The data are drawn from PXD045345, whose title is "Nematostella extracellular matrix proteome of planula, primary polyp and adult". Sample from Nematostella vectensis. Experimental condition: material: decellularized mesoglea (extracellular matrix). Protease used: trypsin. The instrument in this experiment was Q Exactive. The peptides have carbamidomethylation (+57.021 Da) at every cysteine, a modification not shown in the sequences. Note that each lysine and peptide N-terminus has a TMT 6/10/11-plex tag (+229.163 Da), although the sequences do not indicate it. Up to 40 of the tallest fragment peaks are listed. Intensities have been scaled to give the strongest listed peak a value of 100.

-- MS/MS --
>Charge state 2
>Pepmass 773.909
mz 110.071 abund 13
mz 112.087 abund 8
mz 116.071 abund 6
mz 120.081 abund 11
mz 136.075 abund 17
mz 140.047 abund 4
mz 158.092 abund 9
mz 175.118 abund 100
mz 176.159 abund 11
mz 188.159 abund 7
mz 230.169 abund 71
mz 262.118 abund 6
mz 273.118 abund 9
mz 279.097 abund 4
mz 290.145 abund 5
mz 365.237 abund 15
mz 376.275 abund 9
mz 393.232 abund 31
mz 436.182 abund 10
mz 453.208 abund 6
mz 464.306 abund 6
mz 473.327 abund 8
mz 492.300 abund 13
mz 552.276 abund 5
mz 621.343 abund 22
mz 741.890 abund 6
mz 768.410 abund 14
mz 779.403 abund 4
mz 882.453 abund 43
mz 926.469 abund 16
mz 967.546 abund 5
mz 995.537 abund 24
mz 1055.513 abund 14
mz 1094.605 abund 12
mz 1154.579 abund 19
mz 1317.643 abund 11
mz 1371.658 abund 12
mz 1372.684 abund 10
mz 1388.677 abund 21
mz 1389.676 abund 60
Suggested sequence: YVEFNLVYDR
Assignment confidence: 0.99
Close rivals: none close
Theoretical neutral mass: 1545.8030 Da; Matched intensity: 75%; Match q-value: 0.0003; Taxon: Nematostella vectensis; Precursor neutral mass: 1545.803 Da; Order not fixed by the main ion series: none
Identified fragments: 175.118 y1, 230.169 whole tag, 882.453 b5, 393.232 b1, 995.537 b6, 621.343 b3, 1154.579 y9, 136.075 imm Y, 926.469 y7, 365.237 a1, 1055.513 y8, 768.410 b4, 492.300 b2, 1094.605 b7, 120.081 imm F, 436.182 y3-17, 1372.684 b9, 273.118 y2-17, 158.092 y1-17, 112.087 imm R-17, 262.118 internal FN, 464.306 a2, 453.208 y3, 290.145 y2, 967.546 a6, 552.276 y4, 779.403 y6, 279.097 internal YD